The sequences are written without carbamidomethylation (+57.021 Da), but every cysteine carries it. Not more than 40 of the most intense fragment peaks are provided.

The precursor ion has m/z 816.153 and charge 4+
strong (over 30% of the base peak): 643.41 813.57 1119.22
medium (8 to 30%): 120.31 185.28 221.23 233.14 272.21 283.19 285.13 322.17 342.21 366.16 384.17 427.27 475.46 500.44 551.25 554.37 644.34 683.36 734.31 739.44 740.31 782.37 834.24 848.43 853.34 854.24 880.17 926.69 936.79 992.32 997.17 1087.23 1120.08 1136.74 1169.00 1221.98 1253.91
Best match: M(ox)HGPDEVAFTCELFSRVEDVLGLPANTLK
Certainty: 0.99
Modifications: oxidation on M1; Chemical formula: C143H225N37O46S2; Theoretical neutral mass: 3260.5846 Da; Backbone bonds with an ion: 16 of 28; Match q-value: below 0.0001; Source protein: Malate synthase G (glcB, I7FMS9)
Fragment ions:
- 285.13: b2
- 342.21: b3
- 427.27: b8++
- 475.46: y4
- 551.25: b10++
- 554.37: b5
- 643.41: y6
- 644.34: y6 isotope
- 683.36: b6
- 739.44: y7-NH3
- 740.31: y7-NH3 isotope
- 782.37: b7
- 813.57: y8
- 853.34: b8
- 854.24: b8 isotope
- 880.17: y16++
- 926.69: y9
- 936.79: y17++
- 992.32: y18-H2O++
- 997.17: b17++
- 1119.22: b19++
- 1169.00: b20++
- 1253.91: b22++

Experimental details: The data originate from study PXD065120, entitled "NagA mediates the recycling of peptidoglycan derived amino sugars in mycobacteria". The biological material was derived from Mycolicibacterium smegmatis. Sample details: material: whole cells; medium: Middlebrook 7H9; time: mid-exponential phase (OD600 0.8); genotype: wild type. The sample was digested using trypsin. For these measurements the instrument was Orbitrap Fusion. Fragment masses are of low resolution, good to about 0.5 m/z.